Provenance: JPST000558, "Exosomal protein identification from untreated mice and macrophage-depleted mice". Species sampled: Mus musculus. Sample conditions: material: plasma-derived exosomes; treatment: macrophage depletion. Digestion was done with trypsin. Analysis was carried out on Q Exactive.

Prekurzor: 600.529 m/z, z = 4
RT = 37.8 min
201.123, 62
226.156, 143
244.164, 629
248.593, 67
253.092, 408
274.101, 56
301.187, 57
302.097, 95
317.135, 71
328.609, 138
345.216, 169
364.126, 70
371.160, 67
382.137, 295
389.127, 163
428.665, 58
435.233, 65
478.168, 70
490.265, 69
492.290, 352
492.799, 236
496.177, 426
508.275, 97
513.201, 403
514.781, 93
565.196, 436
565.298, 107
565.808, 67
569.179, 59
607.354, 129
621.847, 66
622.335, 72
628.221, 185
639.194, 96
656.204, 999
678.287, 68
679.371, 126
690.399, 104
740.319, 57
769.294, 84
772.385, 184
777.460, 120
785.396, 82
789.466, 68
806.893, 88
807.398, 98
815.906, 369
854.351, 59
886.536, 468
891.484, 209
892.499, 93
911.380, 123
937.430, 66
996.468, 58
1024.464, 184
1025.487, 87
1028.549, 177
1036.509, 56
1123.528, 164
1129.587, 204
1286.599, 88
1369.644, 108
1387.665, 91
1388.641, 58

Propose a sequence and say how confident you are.
DHENC[+57.0215]ISGEDITHNGIVYTPK (prob. 99%)

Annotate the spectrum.
244.164 (y2); 345.216 (y3); 508.275 (y4); 607.354 (y5); 777.460 (y7); 891.484 (y8); 1028.549 (y9); 514.781 (y9²⁺); 1129.587 (y10); 565.298 (y10²⁺); 621.847 (y11²⁺); 679.371 (y12²⁺); 772.385 (y14²⁺); 815.906 (y15²⁺); 253.092 (b2); 382.137 (b3); 496.177 (b4); 248.593 (b4²⁺); 656.204 (b5); 328.609 (b5²⁺); 769.294 (b6); 428.665 (b7²⁺); 226.156 (y2-H2O); 490.265 (y4-H2O); 806.893 (y15-H2O²⁺); 807.398 (y15-NH3²⁺); 364.126 (b3-H2O); 478.168 (b4-H2O); 639.194 (b5-NH3); 201.123 (int IS); 274.101 (int SGE); 302.097 (int GED); 389.127 (int SGED)

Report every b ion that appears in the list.
b2, b3, b4, b5, b6 and b7.

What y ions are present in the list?
y2, y3, y4, y5, y7, y8, y9, y10, y11, y12, y14 and y15.

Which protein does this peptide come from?
Pregnancy zone protein (Pzp, Q61838), residues 638 to 658.

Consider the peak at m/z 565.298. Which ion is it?
The peak at m/z 565.298 is y10²⁺: the last 10 residues (THNGIVYTPK), charge 2+.